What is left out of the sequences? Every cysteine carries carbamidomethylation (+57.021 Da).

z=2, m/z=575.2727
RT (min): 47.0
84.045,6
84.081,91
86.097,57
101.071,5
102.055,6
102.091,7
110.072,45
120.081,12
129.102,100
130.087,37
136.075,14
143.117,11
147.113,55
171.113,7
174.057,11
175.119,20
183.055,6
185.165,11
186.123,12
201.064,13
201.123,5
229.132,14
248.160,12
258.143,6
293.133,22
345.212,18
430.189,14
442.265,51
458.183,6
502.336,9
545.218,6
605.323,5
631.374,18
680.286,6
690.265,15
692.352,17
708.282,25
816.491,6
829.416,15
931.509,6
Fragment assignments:
y1 +K 147.113
y2 +T 248.160
y3 +P 345.212
y4 +P 442.265
y5 +Y 605.323
y6 +S 692.352
y7 +H 829.416
b1 +[+42.0106]-M 174.057
b3 +FH 458.183
b4 +S 545.218
b5 +Y 708.282
y1-H2O 129.102
y1-NH3 130.087
b5-H2O 690.265
a2 293.133
a3 430.189
a5 680.286
imm. K-NH3 84.081
imm. H 110.072
imm. F 120.081
imm. Y 136.075
Suggested sequence: [+42.0106]-MFHSYPPTK
Estimated confidence: 85%
Mods: acetylation on the N-terminus
Elemental formula: C54H76N12O14S
Precursor mass error: -1.4 ppm
Backbone bonds with an ion: 8 of 8
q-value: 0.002
Source protein: Hemoglobin alpha, subunit D (HBAD, A0A674HCY7)
Location: 32-40
Organism: Taeniopygia guttata
Order not fixed by the main ion series: none

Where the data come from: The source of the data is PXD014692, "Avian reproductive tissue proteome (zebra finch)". Sample species: Taeniopygia guttata. Experimental condition: run type: fraction series; extract: RIPA buffer protein extract, SDS-PAGE in-gel tryptic digest. For digestion, trypsin was used. Fragmentation: HCD; instrument: Q Exactive.